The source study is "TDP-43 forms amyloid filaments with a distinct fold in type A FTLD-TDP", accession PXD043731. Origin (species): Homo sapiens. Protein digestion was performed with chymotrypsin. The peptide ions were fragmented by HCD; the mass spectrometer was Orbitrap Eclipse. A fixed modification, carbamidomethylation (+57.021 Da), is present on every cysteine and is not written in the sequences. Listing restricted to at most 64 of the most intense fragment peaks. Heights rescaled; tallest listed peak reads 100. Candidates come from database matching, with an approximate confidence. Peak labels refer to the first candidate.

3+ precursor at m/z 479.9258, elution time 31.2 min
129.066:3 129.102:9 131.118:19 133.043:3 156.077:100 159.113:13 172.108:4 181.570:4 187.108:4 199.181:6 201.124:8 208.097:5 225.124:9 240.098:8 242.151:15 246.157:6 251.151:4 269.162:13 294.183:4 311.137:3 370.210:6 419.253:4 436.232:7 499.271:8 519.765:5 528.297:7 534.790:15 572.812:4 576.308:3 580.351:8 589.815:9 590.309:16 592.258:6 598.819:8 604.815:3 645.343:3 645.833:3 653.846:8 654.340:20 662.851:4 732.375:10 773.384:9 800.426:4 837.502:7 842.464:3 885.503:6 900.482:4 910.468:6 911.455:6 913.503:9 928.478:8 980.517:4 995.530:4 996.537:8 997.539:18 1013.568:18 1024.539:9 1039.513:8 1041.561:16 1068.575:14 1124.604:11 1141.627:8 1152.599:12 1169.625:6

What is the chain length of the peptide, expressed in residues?
The peptide has 12 residues.

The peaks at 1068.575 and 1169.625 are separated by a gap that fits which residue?
Gap: 101.050 | Match: threonine (T) | Residue mass: 101.048

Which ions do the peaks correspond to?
[(133.043, "immonium C(cam)"), (156.077, "y1"), (225.124, "b2-17"), (242.151, "b2"), (251.151, "y2-18"), (269.162, "y2"), (370.210, "b3"), (419.253, "y7^2+"), (499.271, "y8^2+"), (534.790, "b9^2+"), (576.308, "b10-18^2+"), (580.351, "y5"), (589.815, "y10-18^2+"), (590.309, "y10-17^2+"), (598.819, "y10^2+"), (653.846, "y11-18^2+"), (654.340, "y11-17^2+"), (662.851, "y11^2+"), (837.502, "y7"), (980.517, "y8-17"), (997.539, "y8"), (1068.575, "b9"), (1141.627, "a10"), (1152.599, "b10-17"), (1169.625, "b10")]

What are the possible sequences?
* IQQACTRPITLH | 99%

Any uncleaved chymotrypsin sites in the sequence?
1, on the C-terminal side of L11.